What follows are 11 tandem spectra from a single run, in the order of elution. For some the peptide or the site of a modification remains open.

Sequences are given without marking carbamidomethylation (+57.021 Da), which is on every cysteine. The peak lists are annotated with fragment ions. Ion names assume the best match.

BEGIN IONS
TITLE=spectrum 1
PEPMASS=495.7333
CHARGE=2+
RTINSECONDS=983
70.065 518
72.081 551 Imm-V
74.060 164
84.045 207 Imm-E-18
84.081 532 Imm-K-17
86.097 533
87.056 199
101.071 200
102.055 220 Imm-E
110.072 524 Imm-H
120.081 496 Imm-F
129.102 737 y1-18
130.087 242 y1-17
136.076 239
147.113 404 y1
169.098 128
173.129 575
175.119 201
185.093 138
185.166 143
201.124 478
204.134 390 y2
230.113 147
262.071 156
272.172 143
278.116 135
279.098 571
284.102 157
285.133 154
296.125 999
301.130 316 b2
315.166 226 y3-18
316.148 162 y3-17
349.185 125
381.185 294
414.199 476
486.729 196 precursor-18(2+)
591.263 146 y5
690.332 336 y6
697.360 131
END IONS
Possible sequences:
1. FH[+15.9949]VEEEGK - 55%

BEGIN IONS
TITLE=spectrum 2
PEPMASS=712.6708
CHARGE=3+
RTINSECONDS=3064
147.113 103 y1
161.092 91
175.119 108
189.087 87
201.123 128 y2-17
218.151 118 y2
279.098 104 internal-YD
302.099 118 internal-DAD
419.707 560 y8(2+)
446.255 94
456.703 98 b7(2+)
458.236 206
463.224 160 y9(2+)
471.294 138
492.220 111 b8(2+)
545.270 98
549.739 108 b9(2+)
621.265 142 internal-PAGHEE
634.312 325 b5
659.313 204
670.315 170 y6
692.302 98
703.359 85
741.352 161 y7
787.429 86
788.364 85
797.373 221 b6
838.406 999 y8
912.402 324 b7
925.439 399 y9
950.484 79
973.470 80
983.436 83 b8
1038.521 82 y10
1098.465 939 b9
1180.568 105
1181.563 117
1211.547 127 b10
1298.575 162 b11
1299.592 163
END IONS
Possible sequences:
1. RFSGWYDADLSPAGHEEAK - 99%

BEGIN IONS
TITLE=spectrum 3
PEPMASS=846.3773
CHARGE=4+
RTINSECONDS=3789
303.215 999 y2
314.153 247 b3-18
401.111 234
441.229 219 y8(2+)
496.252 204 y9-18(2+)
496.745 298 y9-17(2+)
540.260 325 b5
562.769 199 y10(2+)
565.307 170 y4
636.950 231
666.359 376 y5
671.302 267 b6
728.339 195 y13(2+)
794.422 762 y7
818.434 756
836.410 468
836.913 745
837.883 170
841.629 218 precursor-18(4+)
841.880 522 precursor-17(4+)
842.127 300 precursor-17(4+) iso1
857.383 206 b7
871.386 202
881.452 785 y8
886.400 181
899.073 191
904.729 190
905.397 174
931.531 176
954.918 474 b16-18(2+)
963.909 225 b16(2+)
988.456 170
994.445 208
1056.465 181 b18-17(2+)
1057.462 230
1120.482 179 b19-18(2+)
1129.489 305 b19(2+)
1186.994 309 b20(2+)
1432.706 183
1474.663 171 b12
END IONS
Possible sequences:
1. MTVAHMWFDNQIHEADTTEDQSGATFDKR via the M+1 peak - 75%
2. MTVAHMWFDNQIHEADTTEDQ[+0.9840]SGATFDKR - 10%
The extra dalton could be deamidation or an isotope peak.

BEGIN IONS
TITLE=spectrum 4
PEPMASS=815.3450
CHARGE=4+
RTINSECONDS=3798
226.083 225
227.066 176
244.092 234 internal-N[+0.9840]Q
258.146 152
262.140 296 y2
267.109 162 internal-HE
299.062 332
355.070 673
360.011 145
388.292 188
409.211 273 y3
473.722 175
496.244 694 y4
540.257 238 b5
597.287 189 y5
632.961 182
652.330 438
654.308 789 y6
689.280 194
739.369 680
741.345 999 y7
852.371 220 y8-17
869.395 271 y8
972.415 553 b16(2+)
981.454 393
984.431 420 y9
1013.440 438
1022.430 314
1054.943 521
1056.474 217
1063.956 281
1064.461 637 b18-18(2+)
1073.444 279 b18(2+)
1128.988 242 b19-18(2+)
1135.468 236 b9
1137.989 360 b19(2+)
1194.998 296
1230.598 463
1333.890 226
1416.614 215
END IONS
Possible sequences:
1. MTVAHM[+15.9949]WFDN[+0.9840]QIHEADTTEDQSGTSFDK - 25%
2. MTVAHM[+15.9949]WFDNQIHEADTTEDQSGTSFDK via the M+1 peak - 25%
3. MTVAHM[+15.9949]WFDNQ[+0.9840]IHEADTTEDQSGTSFDK - 20%
4. MTVAHMW[+15.9949]FDN[+0.9840]QIHEADTTEDQSGTSFDK - 10%

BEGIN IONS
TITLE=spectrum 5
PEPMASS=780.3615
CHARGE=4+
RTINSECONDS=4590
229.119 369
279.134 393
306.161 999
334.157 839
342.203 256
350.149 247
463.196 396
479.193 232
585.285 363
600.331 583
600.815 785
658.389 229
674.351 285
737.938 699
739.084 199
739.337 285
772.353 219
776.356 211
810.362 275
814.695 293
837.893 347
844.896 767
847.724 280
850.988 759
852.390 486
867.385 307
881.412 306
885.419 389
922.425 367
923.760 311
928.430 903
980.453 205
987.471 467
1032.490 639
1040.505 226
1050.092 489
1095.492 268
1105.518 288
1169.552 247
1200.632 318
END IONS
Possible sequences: unassigned

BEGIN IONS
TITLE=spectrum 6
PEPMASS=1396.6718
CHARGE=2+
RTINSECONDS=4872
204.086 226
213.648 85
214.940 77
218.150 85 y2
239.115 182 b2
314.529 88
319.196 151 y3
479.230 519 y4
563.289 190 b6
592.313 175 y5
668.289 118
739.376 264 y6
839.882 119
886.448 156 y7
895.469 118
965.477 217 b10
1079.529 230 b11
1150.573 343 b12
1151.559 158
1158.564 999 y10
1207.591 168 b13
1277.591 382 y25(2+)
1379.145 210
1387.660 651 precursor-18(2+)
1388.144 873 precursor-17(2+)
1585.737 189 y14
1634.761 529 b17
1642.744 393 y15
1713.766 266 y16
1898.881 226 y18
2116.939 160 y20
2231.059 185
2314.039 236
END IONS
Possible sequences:
1. HTGPGILSMANAGPNTN[+0.9840]GSQFFICTAK - 98%

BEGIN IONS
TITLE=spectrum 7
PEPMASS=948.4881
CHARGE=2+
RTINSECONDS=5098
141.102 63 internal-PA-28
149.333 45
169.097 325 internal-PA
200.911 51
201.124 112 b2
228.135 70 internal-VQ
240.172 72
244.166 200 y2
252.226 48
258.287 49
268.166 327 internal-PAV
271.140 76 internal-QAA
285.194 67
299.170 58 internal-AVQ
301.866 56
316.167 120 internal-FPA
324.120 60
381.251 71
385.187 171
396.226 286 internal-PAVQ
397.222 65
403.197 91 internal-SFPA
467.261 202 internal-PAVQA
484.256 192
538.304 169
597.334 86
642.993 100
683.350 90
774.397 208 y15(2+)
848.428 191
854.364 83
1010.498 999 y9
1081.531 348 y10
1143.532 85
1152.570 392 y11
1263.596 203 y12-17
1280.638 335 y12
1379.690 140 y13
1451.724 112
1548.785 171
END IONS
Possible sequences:
1. ISFPAVQAAPSFSNSFPK via the M+1 peak - 75%

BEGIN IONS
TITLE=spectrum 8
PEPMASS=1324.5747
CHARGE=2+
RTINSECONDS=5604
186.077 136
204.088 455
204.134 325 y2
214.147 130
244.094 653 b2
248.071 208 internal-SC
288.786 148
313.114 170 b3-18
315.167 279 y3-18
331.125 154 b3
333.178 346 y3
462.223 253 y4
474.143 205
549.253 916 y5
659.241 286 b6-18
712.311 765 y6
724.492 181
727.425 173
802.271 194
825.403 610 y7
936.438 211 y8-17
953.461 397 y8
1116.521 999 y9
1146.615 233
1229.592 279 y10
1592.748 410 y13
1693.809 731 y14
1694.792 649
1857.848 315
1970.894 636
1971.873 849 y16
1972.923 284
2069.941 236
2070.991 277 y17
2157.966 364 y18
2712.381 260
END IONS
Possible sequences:
1. NESCSVN[+0.9840]YTTDFIYQLYSEEGK - 35%
2. NESCSVNYTTDFIYQLYSEEGK via the M+1 peak - 20%
The extra dalton could be deamidation or an isotope peak.

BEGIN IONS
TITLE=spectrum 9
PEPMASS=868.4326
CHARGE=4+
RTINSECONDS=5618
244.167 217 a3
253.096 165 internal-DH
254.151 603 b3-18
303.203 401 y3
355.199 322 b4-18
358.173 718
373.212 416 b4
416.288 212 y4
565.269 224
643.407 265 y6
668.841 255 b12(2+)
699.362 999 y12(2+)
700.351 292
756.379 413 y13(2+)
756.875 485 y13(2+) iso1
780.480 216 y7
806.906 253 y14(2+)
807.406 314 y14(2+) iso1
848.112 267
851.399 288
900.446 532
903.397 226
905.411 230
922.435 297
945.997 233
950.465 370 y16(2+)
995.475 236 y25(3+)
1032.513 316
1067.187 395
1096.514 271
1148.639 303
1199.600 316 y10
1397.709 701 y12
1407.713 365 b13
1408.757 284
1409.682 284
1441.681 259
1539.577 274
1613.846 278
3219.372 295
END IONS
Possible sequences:
1. GTITLELLDHNEAYTWTNPTCCVHNIIVGK via the M+1 peak - 90%

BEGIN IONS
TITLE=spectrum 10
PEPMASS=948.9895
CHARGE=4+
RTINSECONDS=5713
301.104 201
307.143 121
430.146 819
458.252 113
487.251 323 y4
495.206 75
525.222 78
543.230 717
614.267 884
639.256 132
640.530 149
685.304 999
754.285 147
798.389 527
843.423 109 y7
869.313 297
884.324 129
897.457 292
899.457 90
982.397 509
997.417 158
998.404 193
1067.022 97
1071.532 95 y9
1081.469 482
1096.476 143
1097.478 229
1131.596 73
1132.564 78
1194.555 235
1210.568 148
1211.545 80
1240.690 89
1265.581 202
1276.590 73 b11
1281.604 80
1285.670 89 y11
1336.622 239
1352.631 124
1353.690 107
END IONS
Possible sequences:
1. FTKPELDACDVPEKYPQLFQVTLDIEVQPQDK via the M+2 peak - 50%
2. FTKPELDACDVPEKYPQ[+0.9840]LFQVTLDIEVQPQDK via the M+1 peak - 5%
The extra dalton could be deamidation or an isotope peak.

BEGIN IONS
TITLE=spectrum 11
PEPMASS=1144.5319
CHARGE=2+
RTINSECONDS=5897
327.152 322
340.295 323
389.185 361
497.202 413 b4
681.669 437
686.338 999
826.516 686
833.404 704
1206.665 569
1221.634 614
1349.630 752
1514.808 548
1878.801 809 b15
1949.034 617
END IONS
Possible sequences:
1. EYGFCVMDNHRERIANFK via the M+2 peak - 20%
2. EYGFCVMDN[+0.9840]HRERIANFK via the M+1 peak - 15%
3. EYGFCVMDNHRERIAN[+0.9840]FK via the M+1 peak - 5%
The extra dalton could be deamidation or an isotope peak.

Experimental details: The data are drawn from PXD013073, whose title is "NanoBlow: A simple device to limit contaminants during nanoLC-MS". Biological source: Mus musculus. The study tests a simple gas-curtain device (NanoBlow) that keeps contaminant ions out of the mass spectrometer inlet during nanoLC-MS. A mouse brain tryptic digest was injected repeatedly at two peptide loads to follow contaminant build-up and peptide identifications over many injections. The protease used was trypsin. Note that the data were acquired on Q Exactive with HCD fragmentation.